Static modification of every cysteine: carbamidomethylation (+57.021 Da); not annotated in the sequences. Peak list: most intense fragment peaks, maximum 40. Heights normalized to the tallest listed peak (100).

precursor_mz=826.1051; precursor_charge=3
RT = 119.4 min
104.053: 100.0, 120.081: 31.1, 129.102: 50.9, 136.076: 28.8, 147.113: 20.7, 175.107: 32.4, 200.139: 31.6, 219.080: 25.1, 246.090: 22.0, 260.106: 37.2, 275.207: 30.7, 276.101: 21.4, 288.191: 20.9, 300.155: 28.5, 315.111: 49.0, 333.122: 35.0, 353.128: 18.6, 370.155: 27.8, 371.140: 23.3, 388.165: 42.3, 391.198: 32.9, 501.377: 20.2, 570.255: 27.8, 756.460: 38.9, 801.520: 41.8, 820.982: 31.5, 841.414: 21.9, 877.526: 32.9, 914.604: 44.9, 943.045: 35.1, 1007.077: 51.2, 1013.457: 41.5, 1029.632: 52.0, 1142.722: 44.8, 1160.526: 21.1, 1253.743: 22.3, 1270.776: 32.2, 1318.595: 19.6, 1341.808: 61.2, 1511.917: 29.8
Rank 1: GGMSMGAMLEGLAQIDIGKDLLKK
Certainty: 0.99
PTMs: none
Formula: C106H186N28O33S3
Theoretical neutral mass: 2475.2899 Da
Matched intensity: 69%
Backbone bonds with an ion: 16 of 23
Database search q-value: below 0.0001
Stretches of unproven order: G1-M3, G6-A7, G11-L12, G18-D20
Assignments: y1 = 147.113; y2 = 275.207; y4 = 501.377; y7 = 801.520; y8 = 914.604; y9 = 1029.632; y10 = 1142.722; y11 = 1270.776; y12 = 1341.808; y14 = 1511.917; y14²⁺ = 756.460; y15²⁺ = 820.982; y16²⁺ = 877.526; y17²⁺ = 943.045; y19²⁺ = 1007.077; b3 = 246.090; b4 = 333.122; y1-H2O = 129.102; y11-NH3 = 1253.743; b4-H2O = 315.111; MS internal = 219.080; MGA internal = 260.106; GMS internal = 276.101; LEG internal = 300.155; M immonium = 104.053
Likely interfering peptide: NLYLAAESEAVSAFGDGTIYMEK/3 at m/z 827.06, with b3 = 391.198; y7 = 841.414; y9 = 1013.457; y10 = 1160.526; y12 = 1318.595

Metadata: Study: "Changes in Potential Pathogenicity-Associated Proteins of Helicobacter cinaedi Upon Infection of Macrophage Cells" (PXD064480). The biological source of the sample is Helicobacter cinaedi CCUG 18818 = ATCC BAA-847. Recorded for this sample: strain: ATCC BAA-847. The proteins underwent trypsin digestion. Instrument for these spectra: Q Exactive HF.